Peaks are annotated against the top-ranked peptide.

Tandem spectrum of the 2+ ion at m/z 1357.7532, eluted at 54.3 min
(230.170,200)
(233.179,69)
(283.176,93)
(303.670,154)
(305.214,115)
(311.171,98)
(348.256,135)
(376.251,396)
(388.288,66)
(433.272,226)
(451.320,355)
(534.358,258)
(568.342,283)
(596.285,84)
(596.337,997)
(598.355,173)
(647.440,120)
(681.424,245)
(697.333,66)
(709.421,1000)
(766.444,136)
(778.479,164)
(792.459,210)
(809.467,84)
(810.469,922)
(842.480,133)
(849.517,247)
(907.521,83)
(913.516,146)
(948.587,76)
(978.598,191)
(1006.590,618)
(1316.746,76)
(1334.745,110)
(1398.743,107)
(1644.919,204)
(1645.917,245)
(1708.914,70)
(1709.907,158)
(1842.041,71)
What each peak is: 451.320: y1; 598.355: y2; 842.480: y4; 913.516: y5; 1398.743: y10; 1708.914: y14; 376.251: b1; 433.272: b2; 596.337: b3; 709.421: b4; 810.469: b5; 907.521: b6; 1006.590: b7; 1316.746: b11; 534.358: y2-64; 647.440: y3-64; 778.479: y4-64; 849.517: y5-64; 948.587: y6-64; 1334.745: y10-64; 1644.919: y14-64; 792.459: b5-18; 348.256: a1; 568.342: a3; 681.424: a4; 978.598: a7; 311.171: int(VPGG); 305.214: intact tag; 1645.917: y14-64 isotope
Likeliest peptide: [TMTpro]-AGYITPVPGGVGPMTVAMLM[Oxidation]K[TMTpro] (very high, 98%)
Molecular formula: C110[13C]14H206N24[15N]4O32S3
Precursor error: +1.9 ppm
Matched intensity: 87%
Bond coverage: 12 of 20
Observed mass: 2713.492 Da

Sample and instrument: Derived from Homo sapiens. Digestion of the proteins employed trypsin. Peptides were fragmented with HCD and the spectra were recorded on Q Exactive HF.